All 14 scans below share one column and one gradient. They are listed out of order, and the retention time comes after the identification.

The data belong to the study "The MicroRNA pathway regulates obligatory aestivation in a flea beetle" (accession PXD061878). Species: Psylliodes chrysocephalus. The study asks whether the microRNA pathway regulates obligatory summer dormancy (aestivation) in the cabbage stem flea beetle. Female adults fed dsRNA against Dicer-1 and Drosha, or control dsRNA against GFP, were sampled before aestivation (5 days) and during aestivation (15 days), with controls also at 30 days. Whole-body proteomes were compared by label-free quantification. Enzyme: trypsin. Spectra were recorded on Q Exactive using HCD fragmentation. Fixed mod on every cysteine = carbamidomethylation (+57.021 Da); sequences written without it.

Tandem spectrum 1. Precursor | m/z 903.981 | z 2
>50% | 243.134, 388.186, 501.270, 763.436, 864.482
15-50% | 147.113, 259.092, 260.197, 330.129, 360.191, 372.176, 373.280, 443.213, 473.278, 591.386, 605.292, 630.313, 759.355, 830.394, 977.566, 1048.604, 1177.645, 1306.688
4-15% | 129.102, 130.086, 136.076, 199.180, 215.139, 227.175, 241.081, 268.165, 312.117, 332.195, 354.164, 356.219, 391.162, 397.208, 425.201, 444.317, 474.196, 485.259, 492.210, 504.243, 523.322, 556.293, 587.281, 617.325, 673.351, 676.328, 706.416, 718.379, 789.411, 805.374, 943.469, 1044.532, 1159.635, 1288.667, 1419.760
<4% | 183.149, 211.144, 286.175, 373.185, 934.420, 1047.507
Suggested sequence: [-17.0265]-QYILEEAITGDFALIK, firm
Assignments: y1-H2O at 129.102 | y1-NH3 at 130.086 | imm(Y) at 136.076 | y1 at 147.113 | int(IL-CO) at 199.180 | int(IT) at 215.139 | int(IL) at 227.175 | int(EE-H2O) at 241.081 | int(LE) at 243.134 | int(EE) at 259.092 | y2 at 260.197 | int(AIT-H2O) at 268.165 | int(AIT) at 286.175 | int(EEA-H2O) at 312.117 | int(EEA) at 330.129 | int(FAL) at 332.195 | int(LEE-H2O) at 354.164 | int(ILE) at 356.219 | a3 at 360.191 | int(LEE) at 372.176 | y3 at 373.280 | b3 at 388.186 | int(GDFA) at 391.162 | int(LEEA) at 443.213 | y4 at 444.317 | a4 at 473.278 | int(ILEE) at 485.259 | b4 at 501.270 | y5 at 591.386 | b5 at 630.313 | y6 at 706.416 | b6 at 759.355 | y7 at 763.436 | b7 at 830.394 | y8 at 864.482 | b8 at 943.469 | y9 at 977.566 | b9 at 1044.532 | y10 at 1048.604 | y11-H2O at 1159.635 | y11 at 1177.645 | y12-H2O at 1288.667 | y12 at 1306.688 | y13 at 1419.760
Retention time: 94.7 min

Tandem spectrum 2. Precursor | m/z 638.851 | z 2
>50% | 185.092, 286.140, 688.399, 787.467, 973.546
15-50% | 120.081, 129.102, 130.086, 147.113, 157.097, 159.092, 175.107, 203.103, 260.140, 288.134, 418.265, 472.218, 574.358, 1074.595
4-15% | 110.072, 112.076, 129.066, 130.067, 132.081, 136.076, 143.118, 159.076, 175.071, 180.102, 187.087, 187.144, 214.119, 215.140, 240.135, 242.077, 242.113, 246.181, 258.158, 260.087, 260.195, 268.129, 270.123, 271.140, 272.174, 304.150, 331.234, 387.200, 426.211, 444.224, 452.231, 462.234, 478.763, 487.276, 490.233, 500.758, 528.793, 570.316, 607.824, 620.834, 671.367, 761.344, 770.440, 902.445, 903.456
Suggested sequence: TTTWVNGVSALK, firm
Assignments: y1-H2O at 129.102 | y1-NH3 at 130.086 | y1 at 147.113 | int(GV) at 157.097 | int(SA) at 159.076 | imm(W) at 159.092 | a2 at 175.107 | b2-H2O at 185.092 | b2 at 203.103 | int(VN) at 214.119 | int(TW-CO) at 260.140 | y2 at 260.195 | int(TW-H2O) at 270.123 | int(VNG) at 271.140 | b3-H2O at 286.140 | int(TW) at 288.134 | b3 at 304.150 | y3 at 331.234 | int(TWV) at 387.200 | y4 at 418.265 | a4 at 462.234 | b4-H2O at 472.218 | y9-NH3^2 at 478.763 | y9^2 at 487.276 | b4 at 490.233 | y10-H2O^2 at 528.793 | y6 at 574.358 | y7-NH3 at 671.367 | y7 at 688.399 | y8-NH3 at 770.440 | y8 at 787.467 | y9 at 973.546 | y10 at 1074.595
Retention time: 38.7 min

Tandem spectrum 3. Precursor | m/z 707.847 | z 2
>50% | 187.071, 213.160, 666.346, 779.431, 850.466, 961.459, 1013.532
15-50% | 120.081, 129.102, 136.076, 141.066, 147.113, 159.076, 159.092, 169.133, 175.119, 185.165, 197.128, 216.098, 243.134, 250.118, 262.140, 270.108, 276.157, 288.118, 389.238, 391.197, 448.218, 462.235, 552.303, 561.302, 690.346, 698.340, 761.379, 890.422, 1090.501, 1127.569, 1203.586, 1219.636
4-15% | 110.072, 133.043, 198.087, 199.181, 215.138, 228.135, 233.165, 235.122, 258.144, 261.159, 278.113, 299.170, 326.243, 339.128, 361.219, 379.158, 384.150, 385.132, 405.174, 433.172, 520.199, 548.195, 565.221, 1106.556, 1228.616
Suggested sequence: GETNYAINYLEK, firm
Assignments: y1-H2O at 129.102 | imm(Y) at 136.076 | y1 at 147.113 | a2 at 159.076 | b2 at 187.071 | y2-H2O at 258.144 | b3-H2O at 270.108 | y2 at 276.157 | b3 at 288.118 | int(AIN) at 299.170 | b4-H2O at 384.150 | b4-NH3 at 385.132 | y3 at 389.238 | int(INY) at 391.197 | int(NYAI) at 462.235 | b5-NH3 at 548.195 | y4 at 552.303 | b5 at 565.221 | y5 at 666.346 | y6 at 779.431 | y7 at 850.466 | y8 at 1013.532 | y9 at 1127.569 | y10 at 1228.616
Apparently also in the isolation window: VLLEAEAEAESVR (2+, m/z 708.37): y1 at 175.119 | b2 at 213.160 | b3 at 326.243 | y3 at 361.219 | y5 at 561.302 | y6 at 690.346 | y7 at 761.379 | y8 at 890.422 | y9 at 961.459 | y10 at 1090.501 | y11 at 1203.586
Retention time: 38.2 min

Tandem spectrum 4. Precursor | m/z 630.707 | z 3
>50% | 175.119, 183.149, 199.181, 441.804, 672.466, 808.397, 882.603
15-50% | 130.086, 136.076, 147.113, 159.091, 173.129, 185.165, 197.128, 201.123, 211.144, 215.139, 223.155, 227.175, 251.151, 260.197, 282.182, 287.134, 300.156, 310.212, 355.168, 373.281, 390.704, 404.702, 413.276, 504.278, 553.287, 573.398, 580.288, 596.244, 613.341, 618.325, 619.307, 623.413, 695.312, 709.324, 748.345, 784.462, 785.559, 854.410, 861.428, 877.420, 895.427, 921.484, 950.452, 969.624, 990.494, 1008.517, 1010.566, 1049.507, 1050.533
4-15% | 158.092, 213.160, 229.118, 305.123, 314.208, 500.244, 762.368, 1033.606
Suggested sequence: ISNQHEVLSPIVTVLLK, firm
Assignments: y1-NH3 at 130.086 | y1 at 147.113 | a2 at 173.129 | int(PI-CO) at 183.149 | int(VL-CO) at 185.165 | int(LL-CO) at 199.181 | b2 at 201.123 | int(PI) at 211.144 | int(VL) at 213.160 | int(LL) at 227.175 | int(EV) at 229.118 | y2 at 260.197 | int(PIV) at 310.212 | int(IVT) at 314.208 | b6^2 at 355.168 | y3 at 373.281 | b7^2 at 404.702 | int(IVTV) at 413.276 | y8^2 at 441.804 | b10^2 at 553.287 | y5 at 573.398 | b5 at 580.288 | int(PIVTVL) at 623.413 | y6 at 672.466 | b6 at 709.324 | y7 at 785.559 | b7 at 808.397 | y8 at 882.603 | b8 at 921.484 | y9 at 969.624 | b9-H2O at 990.494 | b9 at 1008.517
Retention time: 61.8 min

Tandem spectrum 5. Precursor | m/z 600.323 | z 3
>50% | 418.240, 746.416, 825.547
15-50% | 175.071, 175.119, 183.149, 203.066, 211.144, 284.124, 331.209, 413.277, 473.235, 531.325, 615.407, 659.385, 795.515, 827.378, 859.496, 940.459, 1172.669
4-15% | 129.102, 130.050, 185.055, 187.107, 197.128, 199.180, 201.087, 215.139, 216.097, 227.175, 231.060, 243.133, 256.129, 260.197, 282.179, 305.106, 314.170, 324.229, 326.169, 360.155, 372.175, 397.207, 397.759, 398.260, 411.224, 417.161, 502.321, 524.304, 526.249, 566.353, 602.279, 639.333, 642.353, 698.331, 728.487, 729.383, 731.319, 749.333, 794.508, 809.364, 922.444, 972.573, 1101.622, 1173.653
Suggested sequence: DSVDPIAELLSQLSGVR, firm
Assignments: a2 at 175.071 | y1 at 175.119 | int(PI-CO) at 183.149 | b2-H2O at 185.055 | int(SV) at 187.107 | int(LL-CO) at 199.180 | int(AE) at 201.087 | b2 at 203.066 | int(PI) at 211.144 | int(EL-CO) at 215.139 | int(SQ) at 216.097 | int(LL) at 227.175 | int(EL) at 243.133 | int(PIA) at 282.179 | b3-H2O at 284.124 | int(IAE) at 314.170 | int(DPI) at 326.169 | y3 at 331.209 | int(DPIA) at 397.207 | int(PIAE) at 411.224 | b4 at 417.161 | y4 at 418.240 | int(PIAEL) at 524.304 | y5 at 531.325 | y6-NH3 at 642.353 | y6 at 659.385 | b7 at 698.331 | y7-NH3 at 729.383 | y7 at 746.416 | b8-H2O at 809.364 | b8 at 827.378 | y8 at 859.496 | b9-H2O at 922.444 | b9 at 940.459 | y9 at 972.573 | y10 at 1101.622 | y11 at 1172.669
Retention time: 94.7 min

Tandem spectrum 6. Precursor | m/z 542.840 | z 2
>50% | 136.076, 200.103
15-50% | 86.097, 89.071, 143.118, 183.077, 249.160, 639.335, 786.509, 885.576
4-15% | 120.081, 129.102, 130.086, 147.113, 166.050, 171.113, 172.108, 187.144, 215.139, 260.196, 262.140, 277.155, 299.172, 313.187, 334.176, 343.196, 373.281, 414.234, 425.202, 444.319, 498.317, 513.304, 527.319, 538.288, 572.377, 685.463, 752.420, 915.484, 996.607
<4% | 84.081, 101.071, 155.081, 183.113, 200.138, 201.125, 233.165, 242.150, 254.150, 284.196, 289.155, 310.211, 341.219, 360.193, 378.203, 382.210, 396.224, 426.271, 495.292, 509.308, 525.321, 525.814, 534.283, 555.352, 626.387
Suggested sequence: AQVTLQAILK, firm
Assignments: imm(K-NH3) at 84.081 | imm(L/I) at 86.097 | imm(Q) at 101.071 | y1-H2O at 129.102 | y1-NH3 at 130.086 | y1 at 147.113 | a2 at 172.108 | b2-NH3 at 183.077 | int(VT-H2O) at 183.113 | int(TL-CO) at 187.144 | b2 at 200.103 | int(VT) at 201.125 | int(TL) at 215.139 | int(LQ) at 242.150 | y2 at 260.196 | b3 at 299.172 | int(LQA) at 313.187 | int(TLQ) at 343.196 | y3 at 373.281 | b4-H2O at 382.210 | int(TLQA) at 414.234 | int(LQAI) at 426.271 | y4 at 444.319 | b5-H2O at 495.292 | y9-H2O^2 at 498.317 | b5 at 513.304 | y5-NH3 at 555.352 | y5 at 572.377 | y6 at 685.463 | y7 at 786.509 | y8 at 885.576 | y9-NH3 at 996.607
Apparently also in the isolation window: GLYITIYDK (2+, m/z 543.30): b2 at 171.113 | y2 at 262.140 | b3 at 334.176 | y3 at 425.202 | y4 at 538.288 | y5 at 639.335 | y6 at 752.420 | y7 at 915.484
Retention time: 45.0 min

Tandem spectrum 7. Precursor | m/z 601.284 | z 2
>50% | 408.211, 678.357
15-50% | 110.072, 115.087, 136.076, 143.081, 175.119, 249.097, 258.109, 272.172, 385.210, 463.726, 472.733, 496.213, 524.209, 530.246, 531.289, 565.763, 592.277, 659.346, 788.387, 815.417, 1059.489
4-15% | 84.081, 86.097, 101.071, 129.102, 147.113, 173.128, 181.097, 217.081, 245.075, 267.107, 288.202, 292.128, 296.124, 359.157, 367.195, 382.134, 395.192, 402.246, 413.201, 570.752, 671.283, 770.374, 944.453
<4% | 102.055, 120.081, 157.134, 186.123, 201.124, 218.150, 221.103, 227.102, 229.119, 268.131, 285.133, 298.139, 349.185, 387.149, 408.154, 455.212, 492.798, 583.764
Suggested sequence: AADEHFENLR, firm
Assignments: imm(L/I) at 86.097 | imm(E) at 102.055 | imm(H) at 110.072 | a2 at 115.087 | imm(F) at 120.081 | b2 at 143.081 | y1 at 175.119 | int(DE-CO) at 217.081 | int(DE) at 245.075 | int(EH-H2O) at 249.097 | b3 at 258.109 | int(EH) at 267.107 | int(HF) at 285.133 | y2 at 288.202 | a4 at 359.157 | int(DEH) at 382.134 | b4 at 387.149 | y3 at 402.246 | y6^2 at 408.211 | y7-H2O^2 at 463.726 | y7^2 at 472.733 | a5 at 496.213 | b5 at 524.209 | y8^2 at 530.246 | y4 at 531.289 | y9^2 at 565.763 | prec-H2O^2 at 592.277 | b6 at 671.283 | y5 at 678.357 | y6 at 815.417 | y7 at 944.453 | y8 at 1059.489
Retention time: 18.9 min

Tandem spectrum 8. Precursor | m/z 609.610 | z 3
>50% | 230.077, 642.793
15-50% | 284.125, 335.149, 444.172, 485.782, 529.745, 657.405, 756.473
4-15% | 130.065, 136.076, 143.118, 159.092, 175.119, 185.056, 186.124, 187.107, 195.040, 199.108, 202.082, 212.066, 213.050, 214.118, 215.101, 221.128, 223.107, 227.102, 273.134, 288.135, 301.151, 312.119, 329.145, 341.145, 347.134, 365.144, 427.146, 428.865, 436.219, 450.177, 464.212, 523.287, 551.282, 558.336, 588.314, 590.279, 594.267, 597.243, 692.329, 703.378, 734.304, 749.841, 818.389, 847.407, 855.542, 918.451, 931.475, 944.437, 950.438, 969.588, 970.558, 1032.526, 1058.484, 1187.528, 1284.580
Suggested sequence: DNVDVPEGGPIHFDCR, firm
Assignments: y1 at 175.119 | int(NV-CO) at 186.124 | int(VD-CO) at 187.107 | int(PE-CO) at 199.108 | a2 at 202.082 | b2-H2O at 212.066 | b2-NH3 at 213.050 | int(NV) at 214.118 | int(VD) at 215.101 | int(PE) at 227.102 | b2 at 230.077 | int(PEG) at 284.125 | a3 at 301.151 | b3-NH3 at 312.119 | b3 at 329.145 | y2 at 335.149 | int(PEGG) at 341.145 | b4-NH3 at 427.146 | b4 at 444.172 | y3 at 450.177 | y7-NH3^2 at 464.212 | y9^2 at 529.745 | int(PEGGPI) at 551.282 | y10^2 at 594.267 | y4 at 597.243 | y11^2 at 642.793 | y12^2 at 692.329 | y5 at 734.304 | y13^2 at 749.841 | y7 at 944.437 | y9 at 1058.484 | y10 at 1187.528 | y11 at 1284.580
Apparently also in the isolation window: YSNVVVNLVGR (2+, m/z 610.34): b3 at 365.144 | y5 at 558.336 | y6 at 657.405 | y7 at 756.473 | y8 at 855.542 | y9 at 969.588
Retention time: 42.6 min

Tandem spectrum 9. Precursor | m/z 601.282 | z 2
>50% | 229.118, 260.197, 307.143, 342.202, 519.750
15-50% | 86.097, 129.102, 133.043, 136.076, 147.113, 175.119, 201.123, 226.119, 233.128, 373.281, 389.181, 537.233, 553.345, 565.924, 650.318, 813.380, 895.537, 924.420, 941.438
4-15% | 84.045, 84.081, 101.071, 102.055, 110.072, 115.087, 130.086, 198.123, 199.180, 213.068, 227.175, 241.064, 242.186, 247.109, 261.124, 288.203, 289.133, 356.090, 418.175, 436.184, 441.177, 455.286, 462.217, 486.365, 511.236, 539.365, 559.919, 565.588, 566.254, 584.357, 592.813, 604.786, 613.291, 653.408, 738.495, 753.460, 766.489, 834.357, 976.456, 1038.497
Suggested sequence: YPQYLTECK, firm
Assignments: imm(E-H2O) at 84.045 | imm(K-NH3) at 84.081 | imm(L/I) at 86.097 | imm(Q) at 101.071 | imm(E) at 102.055 | y1-H2O at 129.102 | y1-NH3 at 130.086 | imm(C(cam)) at 133.043 | imm(Y) at 136.076 | y1 at 147.113 | int(PQ-CO) at 198.123 | int(PQ) at 226.119 | a2 at 233.128 | b2 at 261.124 | y2-H2O at 289.133 | y2 at 307.143 | b3 at 389.181 | y3-H2O at 418.175 | y3 at 436.184 | y7-H2O^2 at 462.217 | y8-NH3^2 at 511.236 | y8^2 at 519.750 | y4 at 537.233 | y5 at 650.318 | y6 at 813.380 | y7-NH3 at 924.420 | y7 at 941.438 | y8 at 1038.497
Retention time: 25.9 min

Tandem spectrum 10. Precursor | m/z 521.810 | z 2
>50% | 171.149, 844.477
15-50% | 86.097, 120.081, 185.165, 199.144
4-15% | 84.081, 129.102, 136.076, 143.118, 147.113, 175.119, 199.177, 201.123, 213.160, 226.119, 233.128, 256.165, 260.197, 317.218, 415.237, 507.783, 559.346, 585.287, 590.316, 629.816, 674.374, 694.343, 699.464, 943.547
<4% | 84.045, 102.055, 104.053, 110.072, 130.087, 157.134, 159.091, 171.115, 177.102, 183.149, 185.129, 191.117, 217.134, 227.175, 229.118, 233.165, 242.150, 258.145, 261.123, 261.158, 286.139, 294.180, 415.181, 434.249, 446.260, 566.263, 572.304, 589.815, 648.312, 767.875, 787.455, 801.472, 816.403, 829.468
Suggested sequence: VVGIDLEGIK, firm
Assignments: imm(E-H2O) at 84.045 | imm(K-NH3) at 84.081 | imm(L/I) at 86.097 | imm(E) at 102.055 | y1-H2O at 129.102 | y1-NH3 at 130.087 | y1 at 147.113 | a2 at 171.149 | b2 at 199.144 | int(ID-CO) at 201.123 | int(ID) at 229.118 | b3 at 256.165 | y2 at 260.197 | int(GID) at 286.139 | y3 at 317.218 | int(DLEG) at 415.181 | y4 at 446.260 | y5 at 559.346 | y6 at 674.374 | y7 at 787.455 | y8 at 844.477 | y9 at 943.547
Retention time: 47.3 min

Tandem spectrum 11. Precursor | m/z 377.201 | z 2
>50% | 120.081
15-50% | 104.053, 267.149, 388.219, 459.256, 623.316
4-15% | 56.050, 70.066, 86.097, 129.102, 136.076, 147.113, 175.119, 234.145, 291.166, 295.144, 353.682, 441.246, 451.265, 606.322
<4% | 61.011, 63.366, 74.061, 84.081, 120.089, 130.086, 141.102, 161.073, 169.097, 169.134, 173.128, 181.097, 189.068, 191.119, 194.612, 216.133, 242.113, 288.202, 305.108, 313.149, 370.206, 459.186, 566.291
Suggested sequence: FFAPGSK, firm
Assignments: imm(P) at 70.066 | imm(K-NH3) at 84.081 | imm(F) at 120.081 | y1-H2O at 129.102 | y1-NH3 at 130.086 | int(AP-CO) at 141.102 | y1 at 147.113 | int(AP) at 169.097 | y4^2 at 194.612 | y2-H2O at 216.133 | y2 at 234.145 | int(PGS) at 242.113 | a2 at 267.149 | y3 at 291.166 | b2 at 295.144 | int(APGS) at 313.149 | y4-H2O at 370.206 | y4 at 388.219 | y5-H2O at 441.246 | y5 at 459.256 | y6 at 606.322
Retention time: 20.9 min

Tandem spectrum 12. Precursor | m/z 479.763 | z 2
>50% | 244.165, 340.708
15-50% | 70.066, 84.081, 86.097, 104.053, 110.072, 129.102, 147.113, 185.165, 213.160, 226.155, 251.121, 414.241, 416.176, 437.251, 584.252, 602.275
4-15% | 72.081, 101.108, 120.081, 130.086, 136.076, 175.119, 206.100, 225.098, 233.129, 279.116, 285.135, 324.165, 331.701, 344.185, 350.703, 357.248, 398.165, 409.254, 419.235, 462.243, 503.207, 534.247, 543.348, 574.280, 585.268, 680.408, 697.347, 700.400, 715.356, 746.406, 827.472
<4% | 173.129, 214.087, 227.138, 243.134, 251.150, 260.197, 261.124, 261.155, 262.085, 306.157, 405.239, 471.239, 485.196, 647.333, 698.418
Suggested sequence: MFHSVIPK, firm
Assignments: imm(P) at 70.066 | imm(V) at 72.081 | imm(K-NH3) at 84.081 | imm(L/I) at 86.097 | imm(K) at 101.108 | imm(M) at 104.053 | imm(H) at 110.072 | imm(F) at 120.081 | y1-H2O at 129.102 | y1-NH3 at 130.086 | y1 at 147.113 | int(VI-CO) at 185.165 | int(VI) at 213.160 | int(HS) at 225.098 | y2-H2O at 226.155 | y2-NH3 at 227.138 | y2 at 244.165 | a2 at 251.121 | b2 at 279.116 | int(FH) at 285.135 | int(HSV-H2O) at 306.157 | int(HSV) at 324.165 | y6-H2O^2 at 331.701 | y6^2 at 340.708 | y3 at 357.248 | b3-H2O at 398.165 | y7-H2O^2 at 405.239 | y7^2 at 414.241 | b3 at 416.176 | int(HSVI) at 437.251 | b4-H2O at 485.196 | b4 at 503.207 | y5 at 543.348 | a5 at 574.280 | b5 at 602.275 | y6 at 680.408 | b6-H2O at 697.347 | b6 at 715.356 | y7 at 827.472
Retention time: 22.5 min

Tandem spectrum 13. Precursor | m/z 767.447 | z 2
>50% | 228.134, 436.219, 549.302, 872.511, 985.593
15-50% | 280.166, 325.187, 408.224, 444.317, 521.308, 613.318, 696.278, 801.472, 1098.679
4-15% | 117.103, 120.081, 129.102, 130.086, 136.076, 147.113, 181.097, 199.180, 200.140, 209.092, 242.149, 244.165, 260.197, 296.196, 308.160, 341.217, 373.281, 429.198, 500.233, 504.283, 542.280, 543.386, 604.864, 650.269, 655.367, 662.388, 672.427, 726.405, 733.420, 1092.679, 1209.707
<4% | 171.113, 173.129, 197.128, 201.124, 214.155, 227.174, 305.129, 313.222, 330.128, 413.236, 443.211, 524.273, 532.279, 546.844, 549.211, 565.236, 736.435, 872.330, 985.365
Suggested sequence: [-17.0265]-QPVQILAEEVALLK, firm
Assignments: y1-H2O at 129.102 | y1-NH3 at 130.086 | y1 at 147.113 | int(VA) at 171.113 | a2 at 181.097 | int(PV) at 197.128 | int(IL-CO) at 199.180 | int(VQ-CO) at 200.140 | b2 at 209.092 | int(QI-CO) at 214.155 | int(IL) at 227.174 | int(VQ) at 228.134 | int(QI) at 242.149 | y2 at 260.197 | a3 at 280.166 | b3 at 308.160 | int(PVQ) at 325.187 | int(AEE) at 330.128 | int(VQI) at 341.217 | y3 at 373.281 | a4 at 408.224 | int(EVAL) at 413.236 | int(AEEV) at 429.198 | b4 at 436.219 | int(LAEE) at 443.211 | y4 at 444.317 | a5 at 521.308 | b5-NH3 at 532.279 | y5 at 543.386 | b5 at 549.302 | y11-H2O^2 at 604.864 | b6 at 662.388 | y6 at 672.427 | b7 at 733.420 | y7 at 801.472 | y8 at 872.511 | y9 at 985.593 | y10 at 1098.679 | y11-NH3 at 1209.707
Retention time: 91.9 min

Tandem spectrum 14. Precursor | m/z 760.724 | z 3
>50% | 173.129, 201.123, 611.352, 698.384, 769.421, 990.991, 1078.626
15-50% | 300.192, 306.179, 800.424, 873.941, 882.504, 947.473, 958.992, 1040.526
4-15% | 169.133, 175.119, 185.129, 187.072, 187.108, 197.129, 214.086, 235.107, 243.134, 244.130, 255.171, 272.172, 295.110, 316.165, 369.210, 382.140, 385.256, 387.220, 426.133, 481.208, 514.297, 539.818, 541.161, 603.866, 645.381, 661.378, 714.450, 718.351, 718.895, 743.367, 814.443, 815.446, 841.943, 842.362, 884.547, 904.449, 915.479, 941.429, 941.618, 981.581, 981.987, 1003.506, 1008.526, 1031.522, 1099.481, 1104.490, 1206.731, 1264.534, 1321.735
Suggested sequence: SLVSFM[+15.9949]YDDKPVLASPEIPR, firm
Assignments: int(PV-CO) at 169.133 | a2 at 173.129 | y1 at 175.119 | int(LA) at 185.129 | int(VS) at 187.108 | int(PV) at 197.129 | b2 at 201.123 | int(SF) at 235.107 | int(EI) at 243.134 | int(DK) at 244.130 | y2 at 272.172 | int(FM[+15.9949]) at 295.110 | b3 at 300.192 | y5^2 at 306.179 | b4-H2O at 369.210 | y3 at 385.256 | b4 at 387.220 | int(M[+15.9949]YD) at 426.133 | y4 at 514.297 | y10^2 at 539.818 | int(M[+15.9949]YDD) at 541.161 | y11^2 at 603.866 | y5 at 611.352 | y12^2 at 661.378 | y6 at 698.384 | y13^2 at 718.895 | y7 at 769.421 | y14^2 at 800.424 | y15-CH4SO^2 at 841.943 | y15^2 at 873.941 | y8 at 882.504 | y16-CH4SO^2 at 915.479 | y16^2 at 947.473 | y17-CH4SO^2 at 958.992 | y9 at 981.581 | y17-H2O^2 at 981.987 | y17^2 at 990.991 | y18-CH4SO^2 at 1008.526 | y18-H2O^2 at 1031.522 | y18^2 at 1040.526 | y10 at 1078.626 | y11 at 1206.731
Retention time: 58.1 min